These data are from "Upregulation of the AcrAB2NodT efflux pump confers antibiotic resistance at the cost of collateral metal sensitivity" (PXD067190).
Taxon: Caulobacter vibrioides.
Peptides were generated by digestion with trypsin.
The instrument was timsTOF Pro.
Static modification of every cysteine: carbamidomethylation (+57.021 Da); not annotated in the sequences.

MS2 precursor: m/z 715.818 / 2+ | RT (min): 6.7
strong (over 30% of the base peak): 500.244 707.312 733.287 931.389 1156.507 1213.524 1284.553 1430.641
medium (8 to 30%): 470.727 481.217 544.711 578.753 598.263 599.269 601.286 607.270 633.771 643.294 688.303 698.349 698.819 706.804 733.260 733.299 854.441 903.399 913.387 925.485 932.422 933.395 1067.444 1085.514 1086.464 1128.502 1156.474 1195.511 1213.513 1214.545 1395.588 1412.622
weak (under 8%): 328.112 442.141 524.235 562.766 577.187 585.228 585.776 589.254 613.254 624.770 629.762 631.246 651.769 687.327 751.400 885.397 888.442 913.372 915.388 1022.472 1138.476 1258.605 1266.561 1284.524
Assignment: EDTCARPTPGAGAQ
Chance of being right: 0.99
Elemental formula: C56H91N19O23S | Protein: TonB-dependent receptor (CC_0210, Q9ABL7) | Location: 316-329 | Species: Caulobacter vibrioides | Peptide ends: one end was not made by the enzyme | Residues whose order the peaks leave open: E1-T3, P9-A11
What each peak is: 328.112: b3-H2O, 500.244: y6, 577.187: b5, 578.753: b11++, 598.263: b12-H2O++, 601.286: y7, 607.270: b12++, 633.771: b13-H2O++, 698.349: y8, 706.804: prec-H2O++, 707.312: prec-NH3++, 733.299: b6, 854.441: y9, 903.399: a8, 913.387: b8-H2O, 925.485: y10, 931.389: b8, 1067.444: b10-H2O, 1085.514: y11, 1128.502: a11, 1138.476: b11-H2O, 1156.507: b11, 1195.511: b12-H2O, 1213.524: b12, 1266.561: b13-H2O, 1284.553: b13